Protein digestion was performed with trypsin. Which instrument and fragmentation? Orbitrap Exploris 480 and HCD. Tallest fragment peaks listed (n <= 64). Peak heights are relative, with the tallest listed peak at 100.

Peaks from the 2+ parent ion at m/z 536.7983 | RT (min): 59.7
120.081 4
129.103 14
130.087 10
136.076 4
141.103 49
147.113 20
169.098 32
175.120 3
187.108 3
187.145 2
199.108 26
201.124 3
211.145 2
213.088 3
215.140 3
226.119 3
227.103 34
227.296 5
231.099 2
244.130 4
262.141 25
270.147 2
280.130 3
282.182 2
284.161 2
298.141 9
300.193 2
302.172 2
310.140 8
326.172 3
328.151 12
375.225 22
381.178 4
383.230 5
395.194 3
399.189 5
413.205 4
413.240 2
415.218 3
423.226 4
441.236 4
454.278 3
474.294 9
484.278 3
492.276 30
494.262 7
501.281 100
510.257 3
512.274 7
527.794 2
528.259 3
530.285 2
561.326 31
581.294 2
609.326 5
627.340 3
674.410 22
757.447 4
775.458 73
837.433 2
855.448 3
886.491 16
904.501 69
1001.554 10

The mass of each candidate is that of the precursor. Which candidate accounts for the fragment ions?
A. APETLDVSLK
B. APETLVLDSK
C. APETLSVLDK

Choice C, APETLSVLDK. Matched b and y fragment ions: 11 for A, 11 for B and 14 for C.

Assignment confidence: secure, 99%
Interpreted peaks: 501.281 = y9++; 775.458 = y7; 904.501 = y8; 141.103 = a2; 227.103 = internal PE; 169.098 = b2; 561.326 = y5; 492.276 = y9-H2O++; 199.108 = internal PE-CO; 262.141 = y2; 674.410 = y6; 375.225 = y3; 147.113 = y1; 886.491 = y8-H2O; 129.103 = y1-H2O; 328.151 = internal PET; 1001.554 = y9; 130.087 = y1-NH3; 298.141 = b3; 474.294 = y4; 310.140 = internal PET-H2O; 512.274 = b5; 494.262 = b5-H2O; 399.189 = b4; 381.178 = b4-H2O; 244.130 = y2-H2O; 441.236 = internal PETL; 757.447 = y7-H2O; 187.108 = internal SV; 280.130 = b3-H2O; 484.278 = a5; 215.140 = internal TL; 213.088 = internal ET-H2O; 627.340 = internal PETLSV; 415.218 = internal SVLD; 201.124 = internal LS; 300.193 = internal LSV; 284.161 = internal TLS-H2O; 282.182 = internal LSV-H2O; 231.099 = internal ET; 270.147 = a3; 302.172 = internal TLS; 527.794 = p-H2O++; 581.294 = b6-H2O; 187.145 = internal TL-CO